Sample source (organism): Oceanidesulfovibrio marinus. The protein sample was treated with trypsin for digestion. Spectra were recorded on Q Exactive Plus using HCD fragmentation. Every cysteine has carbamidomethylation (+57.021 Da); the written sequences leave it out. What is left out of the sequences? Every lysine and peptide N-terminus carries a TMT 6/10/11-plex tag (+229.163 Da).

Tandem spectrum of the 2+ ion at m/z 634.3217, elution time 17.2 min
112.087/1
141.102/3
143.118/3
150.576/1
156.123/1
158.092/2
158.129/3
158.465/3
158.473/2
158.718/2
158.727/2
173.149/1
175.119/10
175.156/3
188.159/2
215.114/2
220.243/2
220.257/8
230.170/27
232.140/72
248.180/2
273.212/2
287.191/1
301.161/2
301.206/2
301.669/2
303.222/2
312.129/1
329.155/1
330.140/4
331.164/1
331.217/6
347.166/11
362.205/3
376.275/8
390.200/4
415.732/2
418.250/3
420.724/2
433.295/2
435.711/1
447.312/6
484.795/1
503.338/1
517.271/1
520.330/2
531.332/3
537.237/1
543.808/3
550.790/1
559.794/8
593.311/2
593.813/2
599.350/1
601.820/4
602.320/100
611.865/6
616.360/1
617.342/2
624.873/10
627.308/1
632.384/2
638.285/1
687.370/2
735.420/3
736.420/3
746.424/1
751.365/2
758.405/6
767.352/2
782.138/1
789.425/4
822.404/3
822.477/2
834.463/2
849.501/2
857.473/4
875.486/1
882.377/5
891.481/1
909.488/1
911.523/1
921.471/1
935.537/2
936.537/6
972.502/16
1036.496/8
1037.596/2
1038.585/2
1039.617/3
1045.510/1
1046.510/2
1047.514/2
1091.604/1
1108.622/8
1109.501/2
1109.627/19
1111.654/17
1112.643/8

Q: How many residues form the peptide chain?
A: The peptide is 9 residues long.

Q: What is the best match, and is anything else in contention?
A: CM(+15.99)TIAVN(+0.98)GR [99%]

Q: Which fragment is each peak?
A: {"y1": 175.119, "y2": 232.140, "y3": 347.166, "y5": 517.271, "b1": 390.200, "b2": 537.237, "b3": 638.285, "b4": 751.365, "b5": 822.404, "b6": 921.471, "b7": 1036.496, "y1-17": 158.092, "y2-17": 215.114, "y3-18": 329.155, "y3-17": 330.140, "b4-64": 687.370, "b5-64": 758.405, "b6-64": 857.473, "b7-64": 972.502, "a1": 362.205, "prec-64^2": 602.320, "imm. R-17": 112.087, "intact tag": 230.170}

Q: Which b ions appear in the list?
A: b1, b2, b3, b4, b5, b6 and b7.

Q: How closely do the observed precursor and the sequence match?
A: Theoretical m/z = 634.3204, thus error = +2.0 ppm.

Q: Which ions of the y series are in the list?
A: y1, y2, y3 and y5.